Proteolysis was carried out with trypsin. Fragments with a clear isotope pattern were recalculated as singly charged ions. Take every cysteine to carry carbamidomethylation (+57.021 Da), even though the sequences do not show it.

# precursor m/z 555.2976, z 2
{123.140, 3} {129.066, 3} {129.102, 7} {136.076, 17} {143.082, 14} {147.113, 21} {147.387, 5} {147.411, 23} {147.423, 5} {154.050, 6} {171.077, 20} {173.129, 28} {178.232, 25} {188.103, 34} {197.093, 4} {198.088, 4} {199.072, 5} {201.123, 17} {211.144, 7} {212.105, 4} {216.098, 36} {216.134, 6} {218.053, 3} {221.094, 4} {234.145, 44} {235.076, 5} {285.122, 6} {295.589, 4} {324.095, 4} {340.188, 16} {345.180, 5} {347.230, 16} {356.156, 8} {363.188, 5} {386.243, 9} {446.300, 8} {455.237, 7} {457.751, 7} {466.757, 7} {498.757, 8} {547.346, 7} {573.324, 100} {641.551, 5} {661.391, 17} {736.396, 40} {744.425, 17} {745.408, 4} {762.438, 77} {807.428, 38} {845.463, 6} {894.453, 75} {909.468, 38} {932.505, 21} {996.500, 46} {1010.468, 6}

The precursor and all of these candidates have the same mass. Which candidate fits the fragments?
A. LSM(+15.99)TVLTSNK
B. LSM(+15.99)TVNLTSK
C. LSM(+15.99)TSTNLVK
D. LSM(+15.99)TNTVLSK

Result: D, LSM(+15.99)TNTVLSK. Matched b and y ion counts: 8 for A, 9 for B, 8 for C and 12 for D.

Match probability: 99%
Peak assignments:
y1-H2O 129.102
y1 147.113
a2 173.129
b2 201.123
y2-H2O 216.134
y2 234.145
y3 347.230
y4 446.300
y8++ 455.237
y9-CH4SO++ 466.757
y9++ 498.757
y5 547.346
y6 661.391
y7-H2O 744.425
y7-NH3 745.408
y7 762.438
y8 909.468
y9-CH4SO 932.505
y9 996.500